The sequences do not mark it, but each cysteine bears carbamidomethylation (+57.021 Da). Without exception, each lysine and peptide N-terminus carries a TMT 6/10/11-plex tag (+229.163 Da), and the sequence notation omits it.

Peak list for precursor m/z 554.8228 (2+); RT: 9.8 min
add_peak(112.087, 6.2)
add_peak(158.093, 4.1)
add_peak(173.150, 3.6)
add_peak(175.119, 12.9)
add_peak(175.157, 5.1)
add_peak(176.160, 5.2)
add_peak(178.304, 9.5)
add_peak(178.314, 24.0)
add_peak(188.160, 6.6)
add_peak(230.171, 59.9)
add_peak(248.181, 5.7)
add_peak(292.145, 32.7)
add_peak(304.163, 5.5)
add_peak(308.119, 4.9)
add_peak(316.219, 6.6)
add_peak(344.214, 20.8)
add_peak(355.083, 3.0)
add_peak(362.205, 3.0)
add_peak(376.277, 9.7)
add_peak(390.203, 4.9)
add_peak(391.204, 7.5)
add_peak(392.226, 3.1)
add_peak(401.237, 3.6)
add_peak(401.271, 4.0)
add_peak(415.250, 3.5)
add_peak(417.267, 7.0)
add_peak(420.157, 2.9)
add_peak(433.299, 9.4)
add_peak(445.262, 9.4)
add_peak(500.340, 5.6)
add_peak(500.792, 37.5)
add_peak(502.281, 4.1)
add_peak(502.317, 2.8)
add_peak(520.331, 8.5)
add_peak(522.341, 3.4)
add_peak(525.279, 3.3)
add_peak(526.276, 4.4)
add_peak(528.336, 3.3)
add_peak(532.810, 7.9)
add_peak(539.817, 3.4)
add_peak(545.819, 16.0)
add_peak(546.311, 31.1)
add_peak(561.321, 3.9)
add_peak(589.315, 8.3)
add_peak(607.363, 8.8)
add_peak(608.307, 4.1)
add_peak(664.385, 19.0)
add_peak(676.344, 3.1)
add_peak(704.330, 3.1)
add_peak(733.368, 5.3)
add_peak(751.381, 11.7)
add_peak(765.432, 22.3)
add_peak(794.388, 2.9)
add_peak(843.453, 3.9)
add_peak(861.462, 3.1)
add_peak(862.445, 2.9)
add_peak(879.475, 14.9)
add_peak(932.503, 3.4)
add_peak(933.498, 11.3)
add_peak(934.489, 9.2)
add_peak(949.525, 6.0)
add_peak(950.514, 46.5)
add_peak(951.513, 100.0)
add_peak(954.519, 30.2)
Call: NTGSSGK
Confidence: secure
Other candidates: none in contention
Calculated mass: 1107.6290 Da | Mass error: +1.9 ppm | Explained intensity: 35% | Cleavages seen: 6 of 6 | From protein: (thale cress) hypothetical protein (At1g05210, A0A178W8R1) | Protein's organism: Arabidopsis thaliana | Observed mass: 1107.631 Da | Order taken from the database: none
Fragment annotation:
add_peak(112.087, 6.2) unassigned
add_peak(158.093, 4.1) unassigned
add_peak(173.150, 3.6) unassigned
add_peak(175.119, 12.9) unassigned
add_peak(175.157, 5.1) unassigned
add_peak(176.160, 5.2) unassigned
add_peak(178.304, 9.5) unassigned
add_peak(178.314, 24.0) unassigned
add_peak(188.160, 6.6) unassigned
add_peak(230.171, 59.9) intact tag
add_peak(248.181, 5.7) unassigned
add_peak(292.145, 32.7) unassigned
add_peak(304.163, 5.5) unassigned
add_peak(308.119, 4.9) unassigned
add_peak(316.219, 6.6) a1
add_peak(344.214, 20.8) b1
add_peak(355.083, 3.0) unassigned
add_peak(362.205, 3.0) unassigned
add_peak(376.277, 9.7) y1
add_peak(390.203, 4.9) unassigned
add_peak(391.204, 7.5) unassigned
add_peak(392.226, 3.1) unassigned
add_peak(401.237, 3.6) unassigned
add_peak(401.271, 4.0) unassigned
add_peak(415.250, 3.5) unassigned
add_peak(417.267, 7.0) a2
add_peak(420.157, 2.9) unassigned
add_peak(433.299, 9.4) y2
add_peak(445.262, 9.4) b2
add_peak(500.340, 5.6) unassigned
add_peak(500.792, 37.5) unassigned
add_peak(502.281, 4.1) b3
add_peak(502.317, 2.8) y3-H2O
add_peak(520.331, 8.5) y3
add_peak(522.341, 3.4) unassigned
add_peak(525.279, 3.3) unassigned
add_peak(526.276, 4.4) unassigned
add_peak(528.336, 3.3) unassigned
add_peak(532.810, 7.9) unassigned
add_peak(539.817, 3.4) unassigned
add_peak(545.819, 16.0) prec-H2O++
add_peak(546.311, 31.1) prec-NH3++
add_peak(561.321, 3.9) a4
add_peak(589.315, 8.3) b4
add_peak(607.363, 8.8) y4
add_peak(608.307, 4.1) unassigned
add_peak(664.385, 19.0) y5
add_peak(676.344, 3.1) b5
add_peak(704.330, 3.1) unassigned
add_peak(733.368, 5.3) b6
add_peak(751.381, 11.7) unassigned
add_peak(765.432, 22.3) y6
add_peak(794.388, 2.9) unassigned
add_peak(843.453, 3.9) unassigned
add_peak(861.462, 3.1) unassigned
add_peak(862.445, 2.9) unassigned
add_peak(879.475, 14.9) unassigned
add_peak(932.503, 3.4) unassigned
add_peak(933.498, 11.3) unassigned
add_peak(934.489, 9.2) unassigned
add_peak(949.525, 6.0) unassigned
add_peak(950.514, 46.5) unassigned
add_peak(951.513, 100.0) unassigned
add_peak(954.519, 30.2) unassigned

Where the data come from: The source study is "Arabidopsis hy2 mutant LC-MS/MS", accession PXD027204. Sampled organism(s): Arabidopsis thaliana. Recorded for this sample: strain: Col-4; material: seedlings; genotype: wild type; medium: half-strength Murashige and Skoog, 1% sucrose, agar; fraction: 5. Digestion was done with trypsin. Spectra were recorded on Orbitrap Fusion Lumos using HCD fragmentation.